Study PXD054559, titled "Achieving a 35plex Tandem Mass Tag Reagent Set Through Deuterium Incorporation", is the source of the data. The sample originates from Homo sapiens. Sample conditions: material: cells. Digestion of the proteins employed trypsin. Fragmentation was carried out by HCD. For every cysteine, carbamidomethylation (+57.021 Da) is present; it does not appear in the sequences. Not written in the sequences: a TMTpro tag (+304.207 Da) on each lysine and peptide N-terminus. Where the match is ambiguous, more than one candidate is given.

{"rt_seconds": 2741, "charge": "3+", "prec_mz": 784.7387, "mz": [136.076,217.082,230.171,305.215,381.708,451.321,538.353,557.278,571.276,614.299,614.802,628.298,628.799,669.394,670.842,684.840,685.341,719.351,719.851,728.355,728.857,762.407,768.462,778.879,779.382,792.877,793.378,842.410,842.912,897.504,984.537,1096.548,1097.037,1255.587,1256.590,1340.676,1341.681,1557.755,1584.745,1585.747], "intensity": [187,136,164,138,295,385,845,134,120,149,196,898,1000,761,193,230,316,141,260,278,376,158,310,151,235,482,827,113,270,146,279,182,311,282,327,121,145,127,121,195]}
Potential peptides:
1. GREDESYNISEVMSK [firm]
PTMs: only the fixed ones
Elemental formula: C87[13C]14H164N22[15N]4O35S
Source protein: Lymphoid-specific helicase (HELLS, Q9NRZ9)
Fragment matches: [(136.076, "imm(Y)"), (217.082, "internal ES"), (305.215, "whole tag"), (381.708, "b4(2+)"), (451.321, "y1"), (538.353, "y2"), (571.276, "b7(2+)"), (628.298, "b8(2+)"), (628.799, "b8(2+) 13C"), (669.394, "y3"), (684.840, "b9(2+)"), (685.341, "b9(2+) 13C"), (719.351, "b10-H2O(2+)"), (728.355, "b10(2+)"), (728.857, "b10(2+) 13C"), (762.407, "b4"), (768.462, "y4"), (792.877, "b11(2+)"), (793.378, "b11(2+) 13C"), (842.410, "b12(2+)"), (897.504, "y5"), (984.537, "y6"), (1255.587, "b8"), (1256.590, "b8 13C"), (1584.745, "b11"), (1585.747, "b11 13C")]